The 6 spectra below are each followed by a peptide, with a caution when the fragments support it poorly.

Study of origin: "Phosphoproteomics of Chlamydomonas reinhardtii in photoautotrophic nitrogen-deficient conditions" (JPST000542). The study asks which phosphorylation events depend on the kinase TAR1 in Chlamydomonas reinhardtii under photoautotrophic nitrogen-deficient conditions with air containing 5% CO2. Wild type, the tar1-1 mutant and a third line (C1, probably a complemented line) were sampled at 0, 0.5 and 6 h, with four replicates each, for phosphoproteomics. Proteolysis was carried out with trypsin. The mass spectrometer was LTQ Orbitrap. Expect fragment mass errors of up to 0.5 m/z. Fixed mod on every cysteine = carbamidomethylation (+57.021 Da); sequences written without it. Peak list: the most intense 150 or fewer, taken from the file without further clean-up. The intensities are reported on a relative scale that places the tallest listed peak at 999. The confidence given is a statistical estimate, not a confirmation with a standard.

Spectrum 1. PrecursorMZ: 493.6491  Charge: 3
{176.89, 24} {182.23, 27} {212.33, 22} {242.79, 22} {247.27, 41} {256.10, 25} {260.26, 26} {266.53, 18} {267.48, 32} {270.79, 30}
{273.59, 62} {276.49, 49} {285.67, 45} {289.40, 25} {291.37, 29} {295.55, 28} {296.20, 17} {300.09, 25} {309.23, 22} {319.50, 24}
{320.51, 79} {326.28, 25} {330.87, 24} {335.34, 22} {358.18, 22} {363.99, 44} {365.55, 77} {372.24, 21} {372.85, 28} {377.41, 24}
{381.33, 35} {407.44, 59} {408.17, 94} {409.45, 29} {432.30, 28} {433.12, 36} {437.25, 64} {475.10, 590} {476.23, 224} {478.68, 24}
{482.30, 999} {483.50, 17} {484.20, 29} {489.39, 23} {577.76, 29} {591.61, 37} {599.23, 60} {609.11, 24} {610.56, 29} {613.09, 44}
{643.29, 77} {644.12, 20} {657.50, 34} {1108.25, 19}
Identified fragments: none
Top candidate: no peptide assigned

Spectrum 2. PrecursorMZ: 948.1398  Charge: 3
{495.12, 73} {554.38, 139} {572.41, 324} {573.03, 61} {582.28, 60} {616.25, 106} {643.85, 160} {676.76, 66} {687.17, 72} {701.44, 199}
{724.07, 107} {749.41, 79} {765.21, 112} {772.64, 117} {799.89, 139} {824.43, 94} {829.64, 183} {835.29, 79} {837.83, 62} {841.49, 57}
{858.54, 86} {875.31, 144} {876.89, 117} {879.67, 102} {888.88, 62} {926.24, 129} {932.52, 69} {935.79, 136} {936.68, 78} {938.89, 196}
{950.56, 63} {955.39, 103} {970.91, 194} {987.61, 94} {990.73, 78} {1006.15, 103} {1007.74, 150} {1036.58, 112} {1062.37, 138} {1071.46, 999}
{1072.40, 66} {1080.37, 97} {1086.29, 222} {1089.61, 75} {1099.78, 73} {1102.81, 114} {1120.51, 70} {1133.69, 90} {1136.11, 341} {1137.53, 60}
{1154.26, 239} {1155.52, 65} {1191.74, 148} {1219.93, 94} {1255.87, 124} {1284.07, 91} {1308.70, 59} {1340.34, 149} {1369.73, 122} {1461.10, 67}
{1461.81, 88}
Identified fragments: 554.38 [y6-H2O] | 572.41 [y6] | 701.44 [y7] | 1007.74 [b13] | 1071.46 [b25^2] | 1136.11 [b26^2] | 1191.74 [b15] | 1255.87 [b29^2] | 1284.07 [b30^2] | 1308.70 [y30-H3PO4^2]
Top candidate: AGLPGGGIGGNGVALPTAASTS(ph)ALAEPAAGTR
How sure: less likely, 25%
Competing matches: AGLPGGGIGGNGVALPTAAS(ph)TSALAEPAAGTR (less likely, 15%); AGLPGGGIGGNGVALPT(ph)AASTSALAEPAAGTR (less likely, 10%); AGLPGGGIGGNGVALPTAAST(ph)SALAEPAAGTR (less likely, 10%)

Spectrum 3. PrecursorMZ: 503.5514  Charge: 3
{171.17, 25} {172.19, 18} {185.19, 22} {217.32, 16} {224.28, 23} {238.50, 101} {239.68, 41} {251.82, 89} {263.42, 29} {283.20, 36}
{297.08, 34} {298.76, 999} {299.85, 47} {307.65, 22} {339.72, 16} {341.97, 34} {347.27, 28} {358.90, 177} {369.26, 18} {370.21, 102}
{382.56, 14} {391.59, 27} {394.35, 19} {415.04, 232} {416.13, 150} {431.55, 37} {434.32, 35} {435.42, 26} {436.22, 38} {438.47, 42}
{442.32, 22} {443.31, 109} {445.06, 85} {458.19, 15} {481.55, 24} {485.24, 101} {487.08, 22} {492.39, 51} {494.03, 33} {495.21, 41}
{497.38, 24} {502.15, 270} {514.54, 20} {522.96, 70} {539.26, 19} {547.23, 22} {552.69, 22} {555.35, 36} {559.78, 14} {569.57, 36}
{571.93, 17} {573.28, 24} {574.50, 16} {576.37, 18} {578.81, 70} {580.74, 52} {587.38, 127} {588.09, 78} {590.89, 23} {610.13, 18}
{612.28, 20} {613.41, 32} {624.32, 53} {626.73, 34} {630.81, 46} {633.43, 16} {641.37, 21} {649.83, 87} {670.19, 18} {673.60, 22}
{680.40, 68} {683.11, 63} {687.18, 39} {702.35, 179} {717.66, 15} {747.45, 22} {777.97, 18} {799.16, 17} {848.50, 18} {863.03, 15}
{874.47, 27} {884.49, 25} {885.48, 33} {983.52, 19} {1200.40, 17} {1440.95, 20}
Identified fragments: none
Top candidate: unassigned

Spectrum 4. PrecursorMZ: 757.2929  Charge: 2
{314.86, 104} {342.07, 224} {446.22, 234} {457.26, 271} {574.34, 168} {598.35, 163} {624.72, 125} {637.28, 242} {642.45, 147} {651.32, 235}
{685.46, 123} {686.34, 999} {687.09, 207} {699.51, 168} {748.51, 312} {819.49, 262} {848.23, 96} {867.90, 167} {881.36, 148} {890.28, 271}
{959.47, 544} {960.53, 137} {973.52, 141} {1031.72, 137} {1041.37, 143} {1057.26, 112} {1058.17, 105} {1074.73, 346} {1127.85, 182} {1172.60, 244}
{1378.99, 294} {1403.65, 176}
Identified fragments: 342.07 [b5] | 446.22 [y4] | 457.26 [b6] | 637.28 [y13-H3PO4^2] | 686.34 [y13^2] | 748.51 [precursor-H2O^2] | 819.49 [y7] | 890.28 [y8] | 959.47 [y9-H3PO4] | 960.53 [y9-H3PO4 M+1] | 1041.37 [b12-H3PO4] | 1057.26 [y9] | 1074.73 [y10-H3PO4] | 1172.60 [y10]
Top candidate: AAAGADS(ph)ADEEAEAR
How sure: almost certain, 99%
Order not shown by the fragments: A3-A5, D9-E11, A12-R15

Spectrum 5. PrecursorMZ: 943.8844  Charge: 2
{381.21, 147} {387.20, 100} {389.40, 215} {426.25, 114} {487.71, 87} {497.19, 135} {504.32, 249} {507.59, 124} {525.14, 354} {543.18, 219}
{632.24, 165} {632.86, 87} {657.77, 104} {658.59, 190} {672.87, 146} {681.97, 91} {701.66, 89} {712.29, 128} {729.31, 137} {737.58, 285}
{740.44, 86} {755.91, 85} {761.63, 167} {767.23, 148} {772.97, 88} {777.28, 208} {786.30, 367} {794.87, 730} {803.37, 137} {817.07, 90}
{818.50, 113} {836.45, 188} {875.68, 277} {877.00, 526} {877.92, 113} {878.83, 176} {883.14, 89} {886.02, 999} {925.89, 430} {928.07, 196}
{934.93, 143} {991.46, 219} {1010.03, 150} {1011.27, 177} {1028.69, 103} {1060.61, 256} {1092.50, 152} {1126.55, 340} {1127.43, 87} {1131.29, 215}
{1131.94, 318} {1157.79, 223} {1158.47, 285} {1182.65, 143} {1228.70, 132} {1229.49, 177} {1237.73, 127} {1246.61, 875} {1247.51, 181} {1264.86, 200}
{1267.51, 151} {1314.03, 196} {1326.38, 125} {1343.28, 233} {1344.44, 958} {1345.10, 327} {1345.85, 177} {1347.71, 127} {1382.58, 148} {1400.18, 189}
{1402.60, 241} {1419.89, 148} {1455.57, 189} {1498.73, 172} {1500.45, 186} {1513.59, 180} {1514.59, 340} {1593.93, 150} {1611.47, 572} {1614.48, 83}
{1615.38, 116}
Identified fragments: none
Top candidate: unidentified

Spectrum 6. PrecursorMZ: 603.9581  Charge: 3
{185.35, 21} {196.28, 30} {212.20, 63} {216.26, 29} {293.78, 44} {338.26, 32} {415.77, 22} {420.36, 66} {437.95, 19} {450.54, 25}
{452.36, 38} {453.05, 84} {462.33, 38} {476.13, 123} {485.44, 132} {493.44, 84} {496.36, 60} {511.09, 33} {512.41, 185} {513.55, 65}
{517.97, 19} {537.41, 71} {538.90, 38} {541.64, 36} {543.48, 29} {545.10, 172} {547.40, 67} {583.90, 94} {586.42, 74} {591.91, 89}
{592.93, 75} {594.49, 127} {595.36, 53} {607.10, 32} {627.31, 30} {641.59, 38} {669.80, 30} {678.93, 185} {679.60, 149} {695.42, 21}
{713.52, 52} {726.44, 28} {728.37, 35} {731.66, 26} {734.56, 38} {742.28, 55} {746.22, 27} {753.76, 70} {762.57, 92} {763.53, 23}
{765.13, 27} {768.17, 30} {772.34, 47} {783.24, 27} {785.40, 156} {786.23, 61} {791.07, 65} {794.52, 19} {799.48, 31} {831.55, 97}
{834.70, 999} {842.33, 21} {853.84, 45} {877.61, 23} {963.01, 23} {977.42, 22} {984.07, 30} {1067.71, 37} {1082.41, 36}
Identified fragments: 212.20 [b3-H2O] | 453.05 [y13^3 or b6-H3PO4] | 476.13 [y14-H3PO4^3] | 485.44 [y4] | 537.41 [y10^2] | 678.93 [y13^2] | 713.52 [y14-H3PO4^2] | 726.44 [b9-H3PO4] | 728.37 [y7] | 762.57 [y14^2] | 785.40 [y16-H3PO4^2] | 791.07 [y15^2] | 834.70 [y16^2] | 1082.41 [b11]
Top candidate: AASGS(ph)PVSSEESGVPLKK
How sure: highly likely, 95%
Order not shown by the fragments: P6-S8, S9-E11, S12-V14, P15-K18